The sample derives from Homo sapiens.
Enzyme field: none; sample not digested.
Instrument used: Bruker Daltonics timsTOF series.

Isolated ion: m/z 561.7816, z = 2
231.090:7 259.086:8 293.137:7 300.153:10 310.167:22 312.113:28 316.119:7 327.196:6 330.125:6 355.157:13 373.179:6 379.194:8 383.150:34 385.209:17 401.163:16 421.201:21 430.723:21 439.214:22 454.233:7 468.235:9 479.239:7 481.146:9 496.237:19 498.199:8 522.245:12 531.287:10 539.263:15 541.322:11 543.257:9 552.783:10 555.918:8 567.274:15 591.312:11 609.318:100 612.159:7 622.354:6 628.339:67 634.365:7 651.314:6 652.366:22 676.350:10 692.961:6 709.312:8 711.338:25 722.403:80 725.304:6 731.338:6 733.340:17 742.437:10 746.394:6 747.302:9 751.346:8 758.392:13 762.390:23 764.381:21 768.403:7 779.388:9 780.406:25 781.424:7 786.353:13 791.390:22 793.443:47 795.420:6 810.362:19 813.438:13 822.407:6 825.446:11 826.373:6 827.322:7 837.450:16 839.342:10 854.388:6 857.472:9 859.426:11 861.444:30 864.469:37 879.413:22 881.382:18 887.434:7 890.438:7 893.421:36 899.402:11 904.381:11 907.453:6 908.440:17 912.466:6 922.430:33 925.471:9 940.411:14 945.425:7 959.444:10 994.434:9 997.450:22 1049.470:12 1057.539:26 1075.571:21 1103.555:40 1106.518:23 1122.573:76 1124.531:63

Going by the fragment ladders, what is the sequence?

The precursor appears at m/z 561.7816 with charge 2+; its neutral mass is 1121.549 Da.

y series read C-terminus first; origin at water plus a proton (19.018):
y2 310.167: +291.149 = possibly K + Y (order not shown)
y3 439.214: +129.047 = E
y5 609.318: +170.104 = possibly A + V, or G + L/I (order not shown)
y6 722.403: +113.085 = L/I
y7 793.443: +71.040 = A
y8 864.469: +71.026 = A
From the final y ion to the full peptide (MH+): 258.09 = tentatively E + E

From the N-terminus, the b series, with one proton (1.007) as its origin:
b2 259.086: +258.079 = tentatively E + E
b3 330.125: +71.039 = A
b4 401.163: +71.038 = A

Result: [258.079]AAL[170.104]E[291.149], incomplete where a mass is shown. Any L could be I.

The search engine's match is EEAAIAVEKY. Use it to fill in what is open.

258.079: EE, 258.085 by calculation
170.104: AV, 170.106 by calculation
291.149: KY, 291.158 by calculation
Whole peptide: calculated 1121.560 Da, measured 1121.549.

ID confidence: confident, 99%
Ion assignments:
ion	m/z
y5	609.318
y6	722.403
y7	793.443
y8	864.469
b4-H2O	383.150
b3-H2O	312.113
y2	310.167
y3	439.214
y3-H2O	421.201
b5-H2O	496.237
internal EAAI	385.209
b4	401.163
b6-H2O	567.274
y5-H2O	591.312
internal AVE	300.153
precursor-H2O(2+)	552.783
b2	259.086
a2	231.090
b3	330.125
internal AAIA	327.196